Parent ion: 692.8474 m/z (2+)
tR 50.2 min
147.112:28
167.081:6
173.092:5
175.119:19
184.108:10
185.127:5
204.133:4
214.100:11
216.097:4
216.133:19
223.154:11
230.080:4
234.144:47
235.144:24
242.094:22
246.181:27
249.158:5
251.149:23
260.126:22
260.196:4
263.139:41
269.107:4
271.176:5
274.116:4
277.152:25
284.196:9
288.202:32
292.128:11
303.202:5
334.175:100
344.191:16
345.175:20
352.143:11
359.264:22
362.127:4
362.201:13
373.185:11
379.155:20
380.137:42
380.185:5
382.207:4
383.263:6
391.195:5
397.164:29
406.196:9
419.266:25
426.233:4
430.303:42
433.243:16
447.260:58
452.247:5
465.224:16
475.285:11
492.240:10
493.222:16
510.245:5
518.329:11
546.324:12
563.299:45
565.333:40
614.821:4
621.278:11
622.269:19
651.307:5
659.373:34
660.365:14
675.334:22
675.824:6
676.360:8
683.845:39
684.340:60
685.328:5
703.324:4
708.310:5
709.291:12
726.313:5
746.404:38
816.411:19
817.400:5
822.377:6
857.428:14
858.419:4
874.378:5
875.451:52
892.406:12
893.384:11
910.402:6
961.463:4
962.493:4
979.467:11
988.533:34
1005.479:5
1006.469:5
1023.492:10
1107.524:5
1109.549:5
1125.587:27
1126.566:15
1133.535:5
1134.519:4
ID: QMHLESPSLQSK [confident, 99%]
Mods: none; Chemical formula: C58H97N17O20S; Theoretical neutral mass: 1383.6816 Da; Precursor error: -1.0 ppm; Protein's organism: Rattus norvegicus; Residues whose order the peaks leave open: Q1-M2, P7-S8
Peak annotations: 147.112 = y1+; 216.097 = int(QS); 216.133 = y2-H2O+; 223.154 = int(HL-CO); 234.144 = y2+; 242.094 = b2-H2O+; 251.149 = int(HL); 269.107 = int(MH); 344.191 = y3-H2O+; 345.175 = y3-NH3+; 362.201 = y3+; 379.155 = b3-H2O+; 380.137 = b3-NH3+; 397.164 = b3+; 426.233 = int(PSLQ); 475.285 = y4+; 492.240 = b4-H2O+; 493.222 = b4-NH3+; 510.245 = b4+; 563.299 = y10++; 621.278 = b5-H2O+; 622.269 = b5-NH3+; 659.373 = y6+; 683.845 = prec-H2O++; 684.340 = prec-NH3++; 708.310 = b6-H2O+; 709.291 = b6-NH3+; 726.313 = b6+; 746.404 = y7+; 857.428 = y8-H2O+; 858.419 = y8-NH3+; 875.451 = y8+; 892.406 = b8-H2O+; 893.384 = b8-NH3+; 910.402 = b8+; 988.533 = y9+; 1005.479 = b9-H2O+; 1006.469 = b9-NH3+; 1023.492 = b9+; 1125.587 = y10+; 1133.535 = b10-H2O+; 1134.519 = b10-NH3+

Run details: The sample analysed here came from Rattus norvegicus. Sample details: material: beta cell line (insulinoma cells); extract: anti-FLAG co-immunoprecipitate, on-bead tryptic digest. Proteins were subjected to digestion with trypsin. Instrument: Q Exactive (fragmentation by HCD).